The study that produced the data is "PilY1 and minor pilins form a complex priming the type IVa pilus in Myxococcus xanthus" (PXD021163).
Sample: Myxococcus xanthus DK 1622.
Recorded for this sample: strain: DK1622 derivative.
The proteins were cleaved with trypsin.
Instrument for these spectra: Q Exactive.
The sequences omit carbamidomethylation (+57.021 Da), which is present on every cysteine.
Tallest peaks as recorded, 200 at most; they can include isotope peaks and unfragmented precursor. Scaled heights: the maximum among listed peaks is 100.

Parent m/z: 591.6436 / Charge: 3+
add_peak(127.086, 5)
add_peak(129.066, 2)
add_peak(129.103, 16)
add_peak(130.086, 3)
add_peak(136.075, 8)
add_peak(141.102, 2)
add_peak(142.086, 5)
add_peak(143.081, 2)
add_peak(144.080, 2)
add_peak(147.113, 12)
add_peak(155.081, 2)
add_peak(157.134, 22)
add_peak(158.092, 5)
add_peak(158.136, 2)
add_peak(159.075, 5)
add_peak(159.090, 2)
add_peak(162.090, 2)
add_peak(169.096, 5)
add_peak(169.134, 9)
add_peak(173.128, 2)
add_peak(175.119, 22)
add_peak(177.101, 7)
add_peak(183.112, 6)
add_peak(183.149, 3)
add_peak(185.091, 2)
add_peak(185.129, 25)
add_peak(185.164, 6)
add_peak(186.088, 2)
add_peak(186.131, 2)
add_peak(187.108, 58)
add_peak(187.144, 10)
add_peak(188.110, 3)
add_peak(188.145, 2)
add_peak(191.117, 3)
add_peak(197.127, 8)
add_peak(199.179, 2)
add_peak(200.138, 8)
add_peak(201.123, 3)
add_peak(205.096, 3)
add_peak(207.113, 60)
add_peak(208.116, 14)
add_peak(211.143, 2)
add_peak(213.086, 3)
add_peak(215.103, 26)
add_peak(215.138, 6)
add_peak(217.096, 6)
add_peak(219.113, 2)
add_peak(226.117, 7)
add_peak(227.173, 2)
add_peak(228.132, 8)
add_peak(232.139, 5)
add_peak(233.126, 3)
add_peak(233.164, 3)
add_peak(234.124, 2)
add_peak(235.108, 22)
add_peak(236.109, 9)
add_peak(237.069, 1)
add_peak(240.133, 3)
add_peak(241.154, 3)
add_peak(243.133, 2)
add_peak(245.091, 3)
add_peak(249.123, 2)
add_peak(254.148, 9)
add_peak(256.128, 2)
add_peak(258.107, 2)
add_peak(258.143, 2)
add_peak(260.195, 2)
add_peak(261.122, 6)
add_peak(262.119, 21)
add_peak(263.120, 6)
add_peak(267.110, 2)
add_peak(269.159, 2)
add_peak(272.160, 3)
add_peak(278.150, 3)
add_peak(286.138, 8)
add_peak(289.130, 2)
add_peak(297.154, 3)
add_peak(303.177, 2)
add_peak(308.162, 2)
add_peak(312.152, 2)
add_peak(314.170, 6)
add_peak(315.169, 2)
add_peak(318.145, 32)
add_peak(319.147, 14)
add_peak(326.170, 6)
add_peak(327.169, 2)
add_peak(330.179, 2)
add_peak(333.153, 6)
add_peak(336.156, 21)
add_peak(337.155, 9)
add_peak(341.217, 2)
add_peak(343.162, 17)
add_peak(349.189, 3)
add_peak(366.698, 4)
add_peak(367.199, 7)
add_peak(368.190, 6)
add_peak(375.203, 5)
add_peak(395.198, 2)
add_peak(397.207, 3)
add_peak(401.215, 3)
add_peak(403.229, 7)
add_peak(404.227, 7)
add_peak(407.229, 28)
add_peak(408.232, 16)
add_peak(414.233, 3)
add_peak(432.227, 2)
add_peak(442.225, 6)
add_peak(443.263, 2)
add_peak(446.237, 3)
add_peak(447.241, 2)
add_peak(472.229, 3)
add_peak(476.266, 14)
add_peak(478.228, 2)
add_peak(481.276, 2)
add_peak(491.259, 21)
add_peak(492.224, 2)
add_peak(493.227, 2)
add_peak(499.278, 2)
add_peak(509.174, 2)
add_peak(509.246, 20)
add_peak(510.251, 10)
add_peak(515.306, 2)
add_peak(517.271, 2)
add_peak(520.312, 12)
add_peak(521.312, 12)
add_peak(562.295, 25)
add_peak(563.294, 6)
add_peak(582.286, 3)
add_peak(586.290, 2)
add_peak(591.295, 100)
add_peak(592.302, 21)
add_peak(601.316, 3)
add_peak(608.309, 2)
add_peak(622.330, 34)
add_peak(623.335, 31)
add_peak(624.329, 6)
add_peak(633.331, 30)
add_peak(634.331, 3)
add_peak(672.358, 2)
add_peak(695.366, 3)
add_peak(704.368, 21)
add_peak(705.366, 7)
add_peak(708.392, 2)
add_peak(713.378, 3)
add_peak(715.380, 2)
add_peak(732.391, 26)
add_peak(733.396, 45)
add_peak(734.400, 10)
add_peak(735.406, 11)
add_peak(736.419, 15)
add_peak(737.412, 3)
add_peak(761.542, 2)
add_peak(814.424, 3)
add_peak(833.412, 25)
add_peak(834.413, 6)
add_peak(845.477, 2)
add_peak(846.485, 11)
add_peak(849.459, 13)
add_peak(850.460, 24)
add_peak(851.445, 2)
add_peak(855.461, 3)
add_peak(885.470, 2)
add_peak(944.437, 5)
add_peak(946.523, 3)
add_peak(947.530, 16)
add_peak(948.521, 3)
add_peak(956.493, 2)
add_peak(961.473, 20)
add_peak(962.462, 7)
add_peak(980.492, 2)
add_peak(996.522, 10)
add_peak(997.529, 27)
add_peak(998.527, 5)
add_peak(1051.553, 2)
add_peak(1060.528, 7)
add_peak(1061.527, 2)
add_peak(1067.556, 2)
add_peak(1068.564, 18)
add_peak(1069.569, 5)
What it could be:
#1 DVAGVGTLVQEAAASTQR (prob. 99%)
Error: +1.4 ppm
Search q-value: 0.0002
Measured neutral mass: 1771.909 Da
Order taken from the database: D1-V2, G6-L8
Explained peaks: 175.12 y1, 303.18 y2, 404.23 y3, 491.26 y4, 562.30 y5, 633.33 y6, 704.37 y7, 833.41 y8, 961.47 y9, 1060.53 y10, 215.10 b2, 286.14 b3, 343.16 b4, 442.23 b5, 713.38 b8, 158.09 y1-NH3, 308.16 y6-H2O^2, 944.44 y9-NH3, 472.23 y9-H2O^2, 582.29 b7-H2O, 695.37 b8-H2O, 1051.55 b11-H2O, 187.11 a2, 258.14 a3, 315.17 a4, 414.23 a5, 228.13 VAG internal, 254.15 GTL-H2O internal, 272.16 GTL internal, 341.22 LVQ internal, 188.11 a2 M+1, 563.29 y5 M+1, 634.33 y6 M+1, 705.37 y7 M+1, 834.41 y8 M+1, 1061.53 y10 M+1
Looks chimeric with: SFTLPDLPYK, charge 2, m/z 590.82; its peaks: 147.11 y1, 235.11 b2, 336.16 b3, 407.23 y3, 520.31 y4, 732.39 y6, 845.48 y7, 946.52 y8